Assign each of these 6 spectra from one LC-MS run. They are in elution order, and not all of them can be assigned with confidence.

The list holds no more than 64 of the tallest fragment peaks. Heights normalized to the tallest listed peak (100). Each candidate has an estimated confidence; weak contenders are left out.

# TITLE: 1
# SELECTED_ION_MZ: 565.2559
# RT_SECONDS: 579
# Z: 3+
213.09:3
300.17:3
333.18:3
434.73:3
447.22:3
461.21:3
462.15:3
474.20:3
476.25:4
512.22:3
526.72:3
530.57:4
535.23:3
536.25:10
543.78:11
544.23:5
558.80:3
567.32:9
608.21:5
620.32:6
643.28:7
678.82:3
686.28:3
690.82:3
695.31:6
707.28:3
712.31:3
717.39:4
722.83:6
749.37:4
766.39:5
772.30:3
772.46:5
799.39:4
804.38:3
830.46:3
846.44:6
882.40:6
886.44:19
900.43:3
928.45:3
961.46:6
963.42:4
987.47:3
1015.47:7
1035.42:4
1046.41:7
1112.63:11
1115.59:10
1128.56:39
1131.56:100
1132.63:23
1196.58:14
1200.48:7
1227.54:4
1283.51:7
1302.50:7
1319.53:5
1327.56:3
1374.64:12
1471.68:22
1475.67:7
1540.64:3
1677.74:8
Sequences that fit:
* S[-18.0106]YSC[+57.0215]QVTHEGSTVEK, probability 45%
* SYS[-18.0106]C[+57.0215]QVTHEGSTVEK, probability 45%
The site of the modification is ambiguous.
Annotation (first sequence): b_4-H2O = 462.15; y_10++ = 543.78; b_5 = 608.21; y_6 = 620.32; y_12-H2O++ = 678.82; b_6 = 707.28; y_13-NH3++ = 722.83; y_7 = 749.37; y_8 = 886.44; y_9 = 987.47; y_11-H2O = 1196.58; b_11-H2O = 1200.48; b_12-NH3 = 1302.50; b_12 = 1319.53; y_12 = 1374.64

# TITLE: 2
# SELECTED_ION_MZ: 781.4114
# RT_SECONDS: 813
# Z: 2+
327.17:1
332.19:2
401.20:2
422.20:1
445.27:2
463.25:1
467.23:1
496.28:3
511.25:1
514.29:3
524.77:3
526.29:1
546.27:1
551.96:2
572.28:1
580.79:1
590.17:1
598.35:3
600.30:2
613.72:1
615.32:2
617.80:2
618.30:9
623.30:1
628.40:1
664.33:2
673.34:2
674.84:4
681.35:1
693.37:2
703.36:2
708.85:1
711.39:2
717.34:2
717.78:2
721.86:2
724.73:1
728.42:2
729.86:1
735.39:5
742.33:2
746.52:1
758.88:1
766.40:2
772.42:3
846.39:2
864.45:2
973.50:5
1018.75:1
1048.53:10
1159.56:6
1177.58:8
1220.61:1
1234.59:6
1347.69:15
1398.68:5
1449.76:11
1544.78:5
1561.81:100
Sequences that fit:
* LTIGEGQQHH[+15.9949]LGGAK, probability 35%
* LTIGEGQQH[+15.9949]HLGGAK, probability 35%
The site of the modification is ambiguous.
Annotation (first sequence): y_4 = 332.19; int(TIGE) = 401.20; y_5 = 445.27; b_5-H2O = 496.28; b_5 = 514.29; y_10++ = 524.77; y_12++ = 617.80; b_13-NH3++ = 664.33; b_7-H2O = 681.35; y_7 = 735.39; precursor-H2O++ = 772.42; y_10 = 1048.53; y_11-H2O = 1159.56; y_11 = 1177.58; y_12 = 1234.59; y_13 = 1347.69; b_14-NH3 = 1398.68; precursor = 1561.81

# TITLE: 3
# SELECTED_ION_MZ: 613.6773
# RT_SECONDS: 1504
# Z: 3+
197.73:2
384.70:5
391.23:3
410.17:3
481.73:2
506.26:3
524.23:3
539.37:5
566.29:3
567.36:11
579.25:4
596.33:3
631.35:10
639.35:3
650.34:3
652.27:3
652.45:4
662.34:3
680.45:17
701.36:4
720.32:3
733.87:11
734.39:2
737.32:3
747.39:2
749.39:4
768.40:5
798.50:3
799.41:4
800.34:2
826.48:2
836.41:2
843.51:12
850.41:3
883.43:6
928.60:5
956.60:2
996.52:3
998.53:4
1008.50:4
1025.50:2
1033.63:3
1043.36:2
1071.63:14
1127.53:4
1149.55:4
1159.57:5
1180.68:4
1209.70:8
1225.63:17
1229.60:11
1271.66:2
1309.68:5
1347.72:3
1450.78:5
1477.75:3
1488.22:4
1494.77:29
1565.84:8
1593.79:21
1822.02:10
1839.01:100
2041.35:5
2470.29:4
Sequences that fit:
* RPLSLLYLDHN[+0.9840]GNVVK, probability 55%
* RPLSLLYLDHNGN[+0.9840]VVK, probability 25%
The site of the modification is ambiguous.
Annotation (first sequence): y_7++ = 384.70; a_5 = 539.37; b_5 = 567.36; b_10-NH3++ = 596.33; y_6 = 631.35; a_6 = 652.45; b_6 = 680.45; y_7 = 768.40; b_7-NH3 = 826.48; b_7 = 843.51; y_8 = 883.43; a_8 = 928.60; b_8 = 956.60; y_9 = 996.52; b_9 = 1071.63; y_10 = 1159.57; b_13-NH3 = 1477.75; b_13 = 1494.77; precursor = 1839.01

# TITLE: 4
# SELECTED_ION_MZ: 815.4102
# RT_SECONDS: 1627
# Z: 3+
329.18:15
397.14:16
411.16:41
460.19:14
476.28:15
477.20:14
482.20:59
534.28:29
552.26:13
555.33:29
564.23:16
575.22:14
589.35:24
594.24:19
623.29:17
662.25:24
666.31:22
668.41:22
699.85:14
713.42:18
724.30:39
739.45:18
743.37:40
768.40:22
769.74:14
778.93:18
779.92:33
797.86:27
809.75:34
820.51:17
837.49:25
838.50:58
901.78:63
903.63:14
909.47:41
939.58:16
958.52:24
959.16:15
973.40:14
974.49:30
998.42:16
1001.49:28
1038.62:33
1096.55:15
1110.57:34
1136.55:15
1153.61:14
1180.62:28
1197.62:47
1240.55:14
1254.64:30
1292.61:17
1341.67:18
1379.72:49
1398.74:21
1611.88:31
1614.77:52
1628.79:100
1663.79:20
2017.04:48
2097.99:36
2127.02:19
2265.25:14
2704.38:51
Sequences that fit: unknown

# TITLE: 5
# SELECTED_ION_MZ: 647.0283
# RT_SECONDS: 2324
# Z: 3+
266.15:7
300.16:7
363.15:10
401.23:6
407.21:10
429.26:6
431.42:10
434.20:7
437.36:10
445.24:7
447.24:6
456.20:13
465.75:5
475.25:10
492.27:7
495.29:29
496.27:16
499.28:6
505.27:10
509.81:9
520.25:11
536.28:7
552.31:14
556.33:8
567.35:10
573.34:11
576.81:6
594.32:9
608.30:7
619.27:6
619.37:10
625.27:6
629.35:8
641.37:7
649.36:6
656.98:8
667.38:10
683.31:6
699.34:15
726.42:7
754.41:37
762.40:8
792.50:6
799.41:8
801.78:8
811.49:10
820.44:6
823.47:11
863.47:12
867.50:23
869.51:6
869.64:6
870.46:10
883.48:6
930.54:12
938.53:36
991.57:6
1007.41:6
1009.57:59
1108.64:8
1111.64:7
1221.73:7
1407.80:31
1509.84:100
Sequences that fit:
* GFGGLTGQIVAALSTAK[+57.0215]YK, probability 35%
Annotation: y_3 = 495.29; y_5-H2O = 649.36; y_5 = 667.38; y_6 = 754.41; y_7 = 867.50; y_8 = 938.53; y_9-H2O = 991.57; y_9 = 1009.57; y_10 = 1108.64; y_11 = 1221.73

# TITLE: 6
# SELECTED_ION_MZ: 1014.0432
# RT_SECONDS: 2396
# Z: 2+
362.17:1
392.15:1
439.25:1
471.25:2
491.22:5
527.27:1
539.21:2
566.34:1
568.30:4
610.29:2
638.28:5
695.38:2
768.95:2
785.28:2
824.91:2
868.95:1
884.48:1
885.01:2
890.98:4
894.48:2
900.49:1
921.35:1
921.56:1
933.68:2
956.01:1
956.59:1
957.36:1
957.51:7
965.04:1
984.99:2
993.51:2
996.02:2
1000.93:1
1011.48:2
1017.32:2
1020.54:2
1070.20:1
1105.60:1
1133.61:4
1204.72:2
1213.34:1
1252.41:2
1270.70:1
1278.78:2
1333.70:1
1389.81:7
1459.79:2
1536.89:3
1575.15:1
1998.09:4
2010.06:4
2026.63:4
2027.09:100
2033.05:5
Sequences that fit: unassigned

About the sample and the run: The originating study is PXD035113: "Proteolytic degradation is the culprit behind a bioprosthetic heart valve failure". The sample originates from Homo sapiens. Proteins were proteolysed with trypsin. Run on maXis.